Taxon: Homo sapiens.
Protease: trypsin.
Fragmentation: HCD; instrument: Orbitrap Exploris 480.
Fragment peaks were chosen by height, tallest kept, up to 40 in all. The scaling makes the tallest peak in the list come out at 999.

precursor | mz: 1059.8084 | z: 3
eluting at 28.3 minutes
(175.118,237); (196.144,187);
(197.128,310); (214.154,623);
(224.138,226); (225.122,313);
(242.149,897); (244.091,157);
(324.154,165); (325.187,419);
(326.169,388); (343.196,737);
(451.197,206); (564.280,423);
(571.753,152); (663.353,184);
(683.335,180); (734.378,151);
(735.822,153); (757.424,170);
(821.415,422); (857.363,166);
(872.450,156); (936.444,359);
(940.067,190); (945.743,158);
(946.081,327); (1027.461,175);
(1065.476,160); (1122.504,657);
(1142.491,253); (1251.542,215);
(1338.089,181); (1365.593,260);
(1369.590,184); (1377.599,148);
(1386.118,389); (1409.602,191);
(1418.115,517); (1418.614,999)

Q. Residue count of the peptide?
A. Residues: 29.

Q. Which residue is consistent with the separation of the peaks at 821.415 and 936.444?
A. Peak-to-peak difference 115.029; matches aspartate (D), residue mass 115.027.

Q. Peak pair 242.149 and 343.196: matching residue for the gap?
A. Gap 101.047: threonine (T), residue mass 101.048.

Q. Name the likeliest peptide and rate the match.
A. QLTPPEGSSKSEQDQAENEGEDSAVLM(ox)ER
Estimated probability: 0.99

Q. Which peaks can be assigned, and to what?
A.
175.118 → y1
214.154 → a2
224.138 → b2-H2O
225.122 → b2-NH3
242.149 → b2
244.091 → internal QD
324.154 → internal PPE
325.187 → b3-H2O
326.169 → b3-NH3
343.196 → b3
451.197 → y3
564.280 → y4
663.353 → y5
734.378 → y6
821.415 → y7
872.450 → y8-CH4SO
936.444 → y8
945.743 → y26(3+)
946.081 → y26(3+) M+1
1065.476 → y9
1122.504 → y10
1251.542 → y11
1365.593 → y12
1369.590 → y25(2+)
1386.118 → y26-CH4SO(2+)
1409.602 → y26-NH3(2+)
1418.115 → y26(2+)
1418.614 → y26(2+) M+1